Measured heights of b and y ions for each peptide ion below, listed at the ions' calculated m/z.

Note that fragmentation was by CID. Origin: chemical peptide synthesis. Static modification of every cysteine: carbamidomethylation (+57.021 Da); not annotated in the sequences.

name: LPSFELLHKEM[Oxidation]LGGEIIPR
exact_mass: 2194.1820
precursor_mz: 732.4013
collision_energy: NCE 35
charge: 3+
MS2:
(272.172 146)(y2) (298.176 42)(b3) (314.195 21)(y5^2) (385.256 104)(y3) (427.758 42)(y8^2) (445.245 42)(b4) (469.261 21)(b8^2) (498.340 333)(y4) (501.276 21)(y9^2) (533.308 62)(b9^2)
(565.797 42)(y10^2) (574.287 125)(b5) (597.830 312)(b10^2) (627.382 104)(y5) (629.845 541)(y11^2) (671.347 375)(b11^2) (684.404 416)(y6) (687.371 208)(b6) (698.374 729)(y12^2) (741.425 583)(y7)
(754.916 146)(y13^2) (756.400 229)(b13^2) (784.911 83)(b14^2) (800.455 125)(b7) (811.458 312)(y14^2) (849.432 208)(b15^2) (854.509 250)(y8) (875.980 312)(y15^2) (905.974 187)(b16^2) (937.514 229)(b8)
(949.514 458)(y16^2) (962.516 229)(b17^2) (993.030 999)(y17^2) (1001.545 125)(y9) (1011.042 42)(b18^2) (1041.556 187)(y18^2) (1065.609 62)(b9) (1130.587 125)(y10) (1194.652 42)(b10) (1258.682 21)(y11)

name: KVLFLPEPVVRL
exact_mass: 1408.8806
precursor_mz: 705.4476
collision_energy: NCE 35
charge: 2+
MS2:
(228.171 10)(b2) (288.203 10)(y2) (341.255 40)(b3) (461.790 10)(y8^2) (488.323 80)(b4) (583.393 180)(y5) (601.407 470)(b5) (639.900 50)(b11^2) (712.435 10)(y6) (809.488 999)(y7)
(827.503 60)(b7) (922.572 280)(y8) (1069.641 190)(y9) (1122.692 20)(b10) (1182.724 190)(y10) (1281.793 70)(y11)

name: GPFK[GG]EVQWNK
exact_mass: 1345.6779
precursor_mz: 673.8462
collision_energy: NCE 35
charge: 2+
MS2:
(261.156 270)(y2) (302.150 70)(b3) (386.703 30)(b6^2) (447.235 999)(y3) (450.732 40)(b7^2) (523.275 170)(y7^2) (543.772 200)(b8^2) (544.288 529)(b4) (575.294 629)(y4) (596.809 559)(y8^2)
(600.793 50)(b9^2) (645.336 619)(y9^2) (673.330 50)(b5) (674.362 10)(y5) (772.399 759)(b6) (803.405 739)(y6) (900.457 779)(b7) (1045.542 350)(y7) (1086.537 470)(b8) (1192.611 40)(y8)
(1200.580 240)(b9)